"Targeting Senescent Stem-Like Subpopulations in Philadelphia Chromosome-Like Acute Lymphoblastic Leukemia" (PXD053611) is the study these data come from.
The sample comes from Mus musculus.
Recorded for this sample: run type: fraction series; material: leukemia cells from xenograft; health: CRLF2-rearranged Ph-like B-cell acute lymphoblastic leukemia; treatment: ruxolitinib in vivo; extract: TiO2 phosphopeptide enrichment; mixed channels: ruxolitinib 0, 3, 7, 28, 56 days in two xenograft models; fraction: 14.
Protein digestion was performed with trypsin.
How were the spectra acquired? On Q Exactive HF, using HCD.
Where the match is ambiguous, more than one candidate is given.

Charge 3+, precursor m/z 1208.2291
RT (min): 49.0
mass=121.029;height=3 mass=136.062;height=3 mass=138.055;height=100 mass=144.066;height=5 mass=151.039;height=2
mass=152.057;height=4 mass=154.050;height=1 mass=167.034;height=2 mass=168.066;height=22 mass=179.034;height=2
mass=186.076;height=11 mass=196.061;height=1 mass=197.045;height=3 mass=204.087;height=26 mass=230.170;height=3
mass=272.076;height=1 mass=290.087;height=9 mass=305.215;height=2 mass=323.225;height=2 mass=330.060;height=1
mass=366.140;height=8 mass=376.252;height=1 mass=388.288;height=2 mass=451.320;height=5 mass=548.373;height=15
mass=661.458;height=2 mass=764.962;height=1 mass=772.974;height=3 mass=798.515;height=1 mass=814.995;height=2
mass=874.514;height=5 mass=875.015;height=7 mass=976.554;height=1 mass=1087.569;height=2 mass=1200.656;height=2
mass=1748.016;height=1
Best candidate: [TMTpro]-NNLTHLPK[TMTpro] plus an N-glycan near 2077 Da; its composition is open, taking the precursor as the M+1 isotope peak
Reliability: fairly high, 90%
Neutral mass: 3621.665 Da
Labelled peaks:
mass=121.029;height=3[none] mass=136.062;height=3[none] mass=138.055;height=100[HexNAc fragment oxonium] mass=144.066;height=5[HexNAc fragment oxonium] mass=151.039;height=2[none]
mass=152.057;height=4[none] mass=154.050;height=1[none] mass=167.034;height=2[none] mass=168.066;height=22[HexNAc-2H2O oxonium] mass=179.034;height=2[none]
mass=186.076;height=11[HexNAc-H2O oxonium] mass=196.061;height=1[none] mass=197.045;height=3[none] mass=204.087;height=26[HexNAc oxonium] mass=230.170;height=3[none]
mass=272.076;height=1[none] mass=290.087;height=9[none] mass=305.215;height=2[cleaved tag] mass=323.225;height=2[none] mass=330.060;height=1[none]
mass=366.140;height=8[HexHexNAc oxonium] mass=376.252;height=1[none] mass=388.288;height=2[none] mass=451.320;height=5[y1] mass=548.373;height=15[y2]
mass=661.458;height=2[y3] mass=764.962;height=1[none] mass=772.974;height=3[Y0(2+)] mass=798.515;height=1[y4] mass=814.995;height=2[none]
mass=874.514;height=5[Y1(2+)] mass=875.015;height=7[Y1(2+) isotope] mass=976.554;height=1[none] mass=1087.569;height=2[none] mass=1200.656;height=2[none]
mass=1748.016;height=1[Y1]